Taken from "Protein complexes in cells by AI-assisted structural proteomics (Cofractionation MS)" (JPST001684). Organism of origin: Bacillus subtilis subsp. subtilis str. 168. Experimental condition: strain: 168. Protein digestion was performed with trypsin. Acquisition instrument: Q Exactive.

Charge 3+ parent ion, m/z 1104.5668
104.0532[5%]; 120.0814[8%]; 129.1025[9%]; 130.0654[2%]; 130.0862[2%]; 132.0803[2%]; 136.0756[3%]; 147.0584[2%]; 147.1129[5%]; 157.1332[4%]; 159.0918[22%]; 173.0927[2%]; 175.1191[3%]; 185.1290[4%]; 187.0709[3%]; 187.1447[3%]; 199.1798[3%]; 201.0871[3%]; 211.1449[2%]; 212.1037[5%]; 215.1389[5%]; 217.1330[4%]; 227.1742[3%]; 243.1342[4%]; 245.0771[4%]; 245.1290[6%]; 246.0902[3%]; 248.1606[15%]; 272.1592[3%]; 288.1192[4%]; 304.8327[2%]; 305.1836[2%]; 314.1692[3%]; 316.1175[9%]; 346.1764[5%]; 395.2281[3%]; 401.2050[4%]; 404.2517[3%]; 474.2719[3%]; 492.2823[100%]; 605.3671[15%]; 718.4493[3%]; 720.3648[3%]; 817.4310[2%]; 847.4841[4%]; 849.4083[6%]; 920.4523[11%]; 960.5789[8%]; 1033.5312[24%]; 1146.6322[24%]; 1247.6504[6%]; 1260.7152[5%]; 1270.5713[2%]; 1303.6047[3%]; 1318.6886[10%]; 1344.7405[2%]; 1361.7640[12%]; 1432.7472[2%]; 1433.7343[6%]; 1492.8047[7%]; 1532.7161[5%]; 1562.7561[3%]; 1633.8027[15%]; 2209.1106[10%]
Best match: TGRYELEALLTADEAWMTNSVLEIIPFTK
P(correct): 0.99
Chemical formula: C150H235N35O47S
Calculated mass: 3310.6795 Da
Backbone bonds with an ion: 21 of 28
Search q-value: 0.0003
Protein: Aminodeoxychorismate lyase (pabC, P28821)
Protein positions: 224-252
Observed mass: 3310.679 Da
Residues the ladder does not order: T1-L6, N19-V21
Interpreted peaks:
- 104.0532: M immonium
- 120.0814: F immonium
- 129.1025: y1-H2O
- 130.0862: y1-NH3
- 136.0756: Y immonium
- 147.1129: y1
- 157.1332: int AL-CO
- 159.0918: W immonium
- 173.0927: int TA
- 185.1290: int AL
- 187.0709: int AD
- 187.1447: int LT-CO
- 199.1798: int LL-CO
- 201.0871: int EA
- 211.1449: int IP
- 215.1389: int LT
- 217.1330: int PF-CO
- 227.1742: int LL
- 243.1342: int EL
- 245.0771: int DE
- 245.1290: int PF
- 248.1606: y2
- 288.1192: int TAD
- 314.1692: int LEA
- 346.1764: int PFT
- 395.2281: y3
- 401.2050: int LTAD
- 474.2719: y4-H2O
- 492.2823: y4
- 605.3671: y5
- 718.4493: y6
- 720.3648: b6
- 847.4841: y7
- 849.4083: b7
- 920.4523: b8
- 960.5789: y8
- 1033.5312: b9
- 1146.6322: b10
- 1247.6504: b11
- 1260.7152: y11
- 1318.6886: b12
- 1344.7405: y12-NH3
- 1361.7640: y12
- 1433.7343: b13
- 1492.8047: y13
- 1562.7561: b14
- 1633.8027: b15